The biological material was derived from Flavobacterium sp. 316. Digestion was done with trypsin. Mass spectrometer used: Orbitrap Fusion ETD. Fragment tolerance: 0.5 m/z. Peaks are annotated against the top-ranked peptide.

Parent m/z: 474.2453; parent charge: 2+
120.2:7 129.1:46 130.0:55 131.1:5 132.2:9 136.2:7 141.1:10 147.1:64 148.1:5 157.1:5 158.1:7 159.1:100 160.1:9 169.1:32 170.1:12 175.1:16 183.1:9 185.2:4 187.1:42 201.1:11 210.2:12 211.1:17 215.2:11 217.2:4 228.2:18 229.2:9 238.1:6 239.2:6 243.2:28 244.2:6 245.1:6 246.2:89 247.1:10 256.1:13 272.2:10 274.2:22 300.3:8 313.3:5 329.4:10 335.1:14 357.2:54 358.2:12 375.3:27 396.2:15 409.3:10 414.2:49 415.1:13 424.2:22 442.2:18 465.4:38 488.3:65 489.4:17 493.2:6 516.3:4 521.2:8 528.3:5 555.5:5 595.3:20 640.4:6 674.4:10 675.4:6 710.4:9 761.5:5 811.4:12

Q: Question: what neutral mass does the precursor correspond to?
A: Neutral mass: 946.476 Da; formula: (m/z − 1.00728) × 2.

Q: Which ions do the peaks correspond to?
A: 147.1 y1 +K | 375.3 y3 +EV | 488.3 y4 +L | 674.4 y5 +W | 761.5 y6 +S | 187.1 b2 +EG | 274.2 b3 +S | 129.1 y1-H2O | 228.2 y2-H2O | 357.2 y3-H2O | 169.1 b2-H2O | 256.1 b3-H2O | 442.2 b4-H2O | 246.2 y2 or a3 | 465.4 p-H2O^2 | 489.4 y4+i

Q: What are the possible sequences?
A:
* EGSWLEVK | 99%

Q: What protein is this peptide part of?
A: Dipeptidase E (SAMN02927916_4462, A0ABY0M3N6, Flavobacterium anhuiense), residues 194 to 201; number of other genes with the same peptide: 2.

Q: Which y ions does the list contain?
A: y1, y3, y4, y5 and y6.

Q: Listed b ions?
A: b2 and b3.

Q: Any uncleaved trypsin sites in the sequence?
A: No missed sites.